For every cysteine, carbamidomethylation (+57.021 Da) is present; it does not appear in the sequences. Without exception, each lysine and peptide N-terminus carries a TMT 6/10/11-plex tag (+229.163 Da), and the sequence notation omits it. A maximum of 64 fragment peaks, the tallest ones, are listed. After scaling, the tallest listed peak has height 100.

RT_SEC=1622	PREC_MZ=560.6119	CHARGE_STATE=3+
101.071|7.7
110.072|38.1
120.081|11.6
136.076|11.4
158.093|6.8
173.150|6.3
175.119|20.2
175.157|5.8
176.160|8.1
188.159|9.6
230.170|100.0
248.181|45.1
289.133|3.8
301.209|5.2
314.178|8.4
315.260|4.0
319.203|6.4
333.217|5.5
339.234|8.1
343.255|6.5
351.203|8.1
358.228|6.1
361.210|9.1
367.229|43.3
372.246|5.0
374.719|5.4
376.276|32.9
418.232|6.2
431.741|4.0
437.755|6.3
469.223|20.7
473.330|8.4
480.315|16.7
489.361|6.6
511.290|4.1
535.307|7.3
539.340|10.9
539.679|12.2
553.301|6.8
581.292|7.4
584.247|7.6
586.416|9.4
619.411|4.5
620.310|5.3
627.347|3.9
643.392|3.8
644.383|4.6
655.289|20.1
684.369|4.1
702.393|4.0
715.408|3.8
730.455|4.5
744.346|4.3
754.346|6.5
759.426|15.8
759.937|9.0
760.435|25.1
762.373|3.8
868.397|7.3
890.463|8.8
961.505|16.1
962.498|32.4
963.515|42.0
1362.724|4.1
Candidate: HIM(+15.99)GQNVADYMR [secure, 99%]
Molecular formula: C68[13C]4H115N20[15N]O21S2 | Calculated mass: 1678.8122 Da | Matched intensity: 42% | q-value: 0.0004 | From protein: Large ribosomal subunit protein uL18 (RPL5, P46777) | Residues: 198-209 | Protein's organism: Homo sapiens | Stretches of unproven order: N6-V7, Y10-M11
Interpreted peaks:
imm. Q: 101.071
imm. H: 110.072
imm. Y: 136.076
y1-NH3: 158.093
y1: 175.119
cleaved tag: 230.170
y2-NH3: 289.133
b3++: 314.178
a1: 339.234
b1: 367.229
y3: 469.223
b2: 480.315
y4: 584.247
b3: 627.347
y5: 655.289
b4: 684.369
b11-H2O++: 744.346
y7: 868.397

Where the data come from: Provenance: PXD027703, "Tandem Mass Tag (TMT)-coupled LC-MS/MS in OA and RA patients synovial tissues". Taxon: Homo sapiens. Experimental condition: run type: fraction series; material: synovial tissue; mixed groups: rheumatoid arthritis pools and osteoarthritis pools; extract: high pH reversed-phase peptide fraction. The sample was digested using trypsin. Spectra were recorded on Q Exactive using HCD fragmentation.